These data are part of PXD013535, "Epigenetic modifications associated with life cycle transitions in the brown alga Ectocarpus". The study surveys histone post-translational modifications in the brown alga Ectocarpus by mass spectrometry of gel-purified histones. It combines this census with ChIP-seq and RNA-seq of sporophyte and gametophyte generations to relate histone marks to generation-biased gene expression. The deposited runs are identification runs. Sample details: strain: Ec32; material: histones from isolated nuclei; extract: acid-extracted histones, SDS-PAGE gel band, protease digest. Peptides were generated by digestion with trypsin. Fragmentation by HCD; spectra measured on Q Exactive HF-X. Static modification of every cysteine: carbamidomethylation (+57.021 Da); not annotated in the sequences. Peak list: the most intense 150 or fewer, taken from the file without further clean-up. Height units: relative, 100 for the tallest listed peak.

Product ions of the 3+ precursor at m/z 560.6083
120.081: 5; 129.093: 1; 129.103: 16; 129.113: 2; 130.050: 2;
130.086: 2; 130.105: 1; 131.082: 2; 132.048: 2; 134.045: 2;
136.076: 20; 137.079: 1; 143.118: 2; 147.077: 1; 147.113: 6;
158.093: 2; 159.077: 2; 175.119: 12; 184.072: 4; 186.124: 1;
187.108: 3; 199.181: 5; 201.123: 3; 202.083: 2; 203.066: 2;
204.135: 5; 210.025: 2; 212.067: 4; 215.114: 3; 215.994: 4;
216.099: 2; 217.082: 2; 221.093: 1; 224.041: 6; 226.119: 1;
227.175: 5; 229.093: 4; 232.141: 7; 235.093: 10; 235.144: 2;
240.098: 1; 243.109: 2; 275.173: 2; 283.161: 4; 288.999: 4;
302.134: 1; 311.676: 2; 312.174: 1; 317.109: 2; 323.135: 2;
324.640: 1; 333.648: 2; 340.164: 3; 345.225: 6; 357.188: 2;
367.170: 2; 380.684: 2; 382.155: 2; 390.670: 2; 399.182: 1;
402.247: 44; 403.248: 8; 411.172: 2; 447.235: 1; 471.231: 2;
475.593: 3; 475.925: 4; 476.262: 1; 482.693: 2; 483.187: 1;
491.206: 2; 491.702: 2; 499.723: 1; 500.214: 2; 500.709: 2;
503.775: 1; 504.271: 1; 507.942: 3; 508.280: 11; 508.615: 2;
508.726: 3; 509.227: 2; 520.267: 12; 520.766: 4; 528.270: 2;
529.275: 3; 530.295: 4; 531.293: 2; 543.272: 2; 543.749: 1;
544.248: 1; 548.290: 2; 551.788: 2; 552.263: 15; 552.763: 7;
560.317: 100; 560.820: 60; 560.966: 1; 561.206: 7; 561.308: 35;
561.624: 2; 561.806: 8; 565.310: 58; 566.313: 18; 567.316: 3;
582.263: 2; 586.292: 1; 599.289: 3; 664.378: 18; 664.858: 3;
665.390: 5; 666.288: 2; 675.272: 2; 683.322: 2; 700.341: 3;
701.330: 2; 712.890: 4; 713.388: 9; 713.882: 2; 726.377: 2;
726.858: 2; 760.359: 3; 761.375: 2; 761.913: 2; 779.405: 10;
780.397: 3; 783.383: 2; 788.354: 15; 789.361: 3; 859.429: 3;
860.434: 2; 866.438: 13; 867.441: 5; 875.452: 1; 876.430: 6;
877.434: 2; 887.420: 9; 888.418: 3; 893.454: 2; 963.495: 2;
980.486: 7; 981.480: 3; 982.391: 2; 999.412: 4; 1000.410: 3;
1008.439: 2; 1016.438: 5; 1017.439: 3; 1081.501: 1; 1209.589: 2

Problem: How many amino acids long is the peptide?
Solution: Residue count: 15.

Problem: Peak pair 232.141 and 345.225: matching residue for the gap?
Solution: The distance between the peaks is 113.084, which fits the residue mass of leucine or isoleucine (L/I), 113.084.

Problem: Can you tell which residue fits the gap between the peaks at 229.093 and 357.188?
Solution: gap=128.095; residue=lysine (K); residue mass=128.095

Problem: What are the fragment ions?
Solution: 175.12 is y1, 232.14 is y2, 345.23 is y3, 402.25 is y4, 565.31 is y5, 283.16 is y5²⁺, 664.38 is y6, 779.41 is y7, 866.44 is y8, 980.49 is y9, 1209.59 is y11, 783.38 is y14²⁺, 229.09 is b2, 357.19 is b3, 471.23 is b4, 599.29 is b5, 700.34 is b6, 1016.44 is b9, 508.73 is b9²⁺, 158.09 is y1-NH3, 215.11 is y2-NH3, 212.07 is b2-NH3, 340.16 is b3-NH3, 582.26 is b5-NH3, 399.18 is b7-NH3²⁺, 999.41 is b9-NH3, 499.72 is b9-H2O²⁺, 500.21 is b9-NH3²⁺, 184.07 is NS-H2O internal, 202.08 is NS internal, 203.07 is SD internal, 216.10 is TN internal, 221.09 is YG internal, 243.11 is NQ internal, 302.13 is SDV internal, 317.11 is NSD internal, 129.11 is Imm-R, 136.08 is Imm-Y, 137.08 is Imm-Y iso1, 403.25 is y4 iso1, 509.23 is b9²⁺ iso1, 566.31 is y5 iso1, 567.32 is y5 iso2, 867.44 is y8 iso1, 1000.41 is b9-NH3 iso1, 1017.44 is b9 iso1

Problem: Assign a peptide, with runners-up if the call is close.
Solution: NNKNQTNSDVYGIGR
Probability: 0.99

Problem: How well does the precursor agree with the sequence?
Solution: Theoretical m/z 560.6080; mass error +0.5 ppm.

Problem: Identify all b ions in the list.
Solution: b2, b3, b4, b5, b6 and b9.